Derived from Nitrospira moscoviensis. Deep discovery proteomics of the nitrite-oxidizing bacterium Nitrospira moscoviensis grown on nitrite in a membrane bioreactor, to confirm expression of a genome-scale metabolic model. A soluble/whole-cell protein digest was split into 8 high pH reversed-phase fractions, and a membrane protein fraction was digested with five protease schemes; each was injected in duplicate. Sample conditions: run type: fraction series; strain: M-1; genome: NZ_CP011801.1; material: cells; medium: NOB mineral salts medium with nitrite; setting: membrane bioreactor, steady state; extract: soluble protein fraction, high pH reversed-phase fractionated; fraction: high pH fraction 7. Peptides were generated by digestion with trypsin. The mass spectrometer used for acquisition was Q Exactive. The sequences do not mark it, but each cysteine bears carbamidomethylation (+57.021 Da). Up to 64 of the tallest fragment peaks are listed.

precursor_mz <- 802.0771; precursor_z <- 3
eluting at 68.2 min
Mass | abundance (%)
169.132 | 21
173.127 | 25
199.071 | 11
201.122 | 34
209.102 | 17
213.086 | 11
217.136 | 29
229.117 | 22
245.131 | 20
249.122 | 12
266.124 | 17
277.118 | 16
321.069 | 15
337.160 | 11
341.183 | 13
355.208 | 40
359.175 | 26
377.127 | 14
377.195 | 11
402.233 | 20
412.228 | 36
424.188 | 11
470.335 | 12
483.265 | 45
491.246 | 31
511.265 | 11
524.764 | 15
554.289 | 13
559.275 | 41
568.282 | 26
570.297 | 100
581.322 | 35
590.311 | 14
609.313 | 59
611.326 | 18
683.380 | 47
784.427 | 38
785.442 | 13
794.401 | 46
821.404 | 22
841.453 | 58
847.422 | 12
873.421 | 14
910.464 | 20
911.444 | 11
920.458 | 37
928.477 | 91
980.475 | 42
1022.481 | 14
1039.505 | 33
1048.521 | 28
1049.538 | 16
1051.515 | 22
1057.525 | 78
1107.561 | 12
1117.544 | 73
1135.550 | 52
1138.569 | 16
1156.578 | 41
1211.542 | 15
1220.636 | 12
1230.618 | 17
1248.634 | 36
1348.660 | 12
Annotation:
  355.208 y3 +HAK
  412.228 y4 +G
  483.265 y5 +A
  570.297 y6 +S
  683.380 y7 +I
  784.427 y8 +T
  841.453 y9 +G
  928.477 y10 +S
  1057.525 y11 +E
  1156.578 y12 +V
  245.131 b2 +LM
  359.175 b3 +N
  609.313 b5 +LH
  920.458 b8 +PDV
  1048.521 b9 +Q
  524.764 b9++
  1135.550 b10 +S
  568.282 b10++
  1248.634 b11 +L
  201.122 y2-NH3
  910.464 y10-H2O
  911.444 y10-NH3
  1039.505 y11-H2O
  1138.569 y12-H2O
  1117.544 b10-H2O
  559.275 b10-H2O++
  1230.618 b11-H2O
  217.136 a2
  581.322 a5
  1107.561 a10
  1220.636 a11
  209.102 internal HA
  213.086 internal PD
  229.117 internal VE
  266.124 internal AGH
  337.160 internal AGHA
Possible identities:
#1 LMNLHPDVQSLVESGTISAGHAK 0.99
Mods: none
Formula: C103H170N30O34S
Explained intensity: 72%
Observed mass: 2403.209 Da
Order not fixed by the main ion series: L1-M2, L4-H5, P6-V8, H21-K23